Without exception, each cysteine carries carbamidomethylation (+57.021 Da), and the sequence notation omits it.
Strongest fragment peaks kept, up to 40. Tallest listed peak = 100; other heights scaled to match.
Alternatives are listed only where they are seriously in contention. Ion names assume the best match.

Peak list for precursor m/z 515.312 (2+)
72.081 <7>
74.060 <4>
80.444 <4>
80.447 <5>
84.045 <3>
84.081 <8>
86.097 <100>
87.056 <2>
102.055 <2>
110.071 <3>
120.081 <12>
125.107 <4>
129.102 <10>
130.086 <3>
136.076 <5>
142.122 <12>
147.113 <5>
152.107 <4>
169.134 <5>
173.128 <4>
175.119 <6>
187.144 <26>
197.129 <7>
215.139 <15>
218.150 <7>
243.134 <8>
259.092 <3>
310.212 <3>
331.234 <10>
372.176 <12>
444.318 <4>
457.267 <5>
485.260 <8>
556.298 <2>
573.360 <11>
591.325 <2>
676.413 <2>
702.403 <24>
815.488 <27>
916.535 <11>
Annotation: y1 147.113, y2 218.150, y3 331.234, y4 444.318, y5 573.360, y6 702.403, y7 815.488, y8 916.535, b2 215.139, b4 457.267, y1-H2O 129.102, y1-NH3 130.086, b2-H2O 197.129, b3-H2O 310.212, a2 187.144, LE internal 243.134, EE internal 259.092, LEE internal 372.176, LEEI internal 485.260, imm(T) 74.060, imm(E-H2O) 84.045, imm(K-NH3) 84.081, imm(L/I) 86.097, imm(E) 102.055
Candidates, best first:
1) LTLEEILAK (confident)
Chemical formula: C47H84N10O15
Monoisotopic mass: 1028.6118 Da
Bonds covered: 8 of 8
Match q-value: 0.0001
Taxon: Schistosoma mansoni
Precursor neutral mass: 1028.609 Da

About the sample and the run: Species: Schistosoma mansoni. Sample details: material: esophageal fragment; time: adult, 45 days after mouse infection. The protease here was trypsin.